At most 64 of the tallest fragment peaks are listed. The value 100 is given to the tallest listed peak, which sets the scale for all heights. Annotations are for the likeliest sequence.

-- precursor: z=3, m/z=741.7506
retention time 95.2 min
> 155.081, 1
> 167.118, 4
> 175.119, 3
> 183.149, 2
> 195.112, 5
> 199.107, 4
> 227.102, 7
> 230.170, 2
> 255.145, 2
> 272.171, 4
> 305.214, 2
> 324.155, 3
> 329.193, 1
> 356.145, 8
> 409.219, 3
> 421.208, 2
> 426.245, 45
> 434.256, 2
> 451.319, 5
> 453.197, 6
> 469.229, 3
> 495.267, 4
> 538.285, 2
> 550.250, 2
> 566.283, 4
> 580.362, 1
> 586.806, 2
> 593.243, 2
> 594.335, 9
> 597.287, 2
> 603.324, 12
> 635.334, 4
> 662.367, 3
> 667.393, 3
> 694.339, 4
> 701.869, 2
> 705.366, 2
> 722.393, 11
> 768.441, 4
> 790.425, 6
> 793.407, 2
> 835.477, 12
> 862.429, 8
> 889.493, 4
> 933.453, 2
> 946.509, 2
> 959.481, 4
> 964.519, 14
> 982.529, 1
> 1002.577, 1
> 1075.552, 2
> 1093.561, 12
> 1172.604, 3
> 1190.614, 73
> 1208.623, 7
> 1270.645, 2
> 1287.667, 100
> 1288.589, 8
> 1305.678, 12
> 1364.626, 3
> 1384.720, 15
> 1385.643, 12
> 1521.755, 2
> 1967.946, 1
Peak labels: 451.319 y1 | 580.362 y2 | 667.393 y3 | 768.441 y4 | 434.256 b1 | 662.367 b3 | 790.425 b4 | 889.493 b5 | 1002.577 b6 | 305.214 whole tag
Possible sequences:
1. [TMTpro]-EIDQVLGEGPITSEK[TMTpro]: 90%
Modified residues: a TMTpro tag on the N-terminus and a TMTpro tag on K15; Formula: C85[13C]14H165N19[15N]4O33; Monoisotopic mass: 2222.2291 Da; Precursor error: +0.4 ppm; Matched intensity: 6%; Organism: Mus musculus; Precursor neutral mass: 2222.230 Da

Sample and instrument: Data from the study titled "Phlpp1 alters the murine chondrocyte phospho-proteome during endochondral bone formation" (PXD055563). Sample origin: Mus musculus. Sample details: material: chondrocytes; extract: phosphopeptide enriched (Fe-NTA); fraction: 08. Proteins were cut into peptides with trypsin. The data come from Orbitrap Fusion Lumos.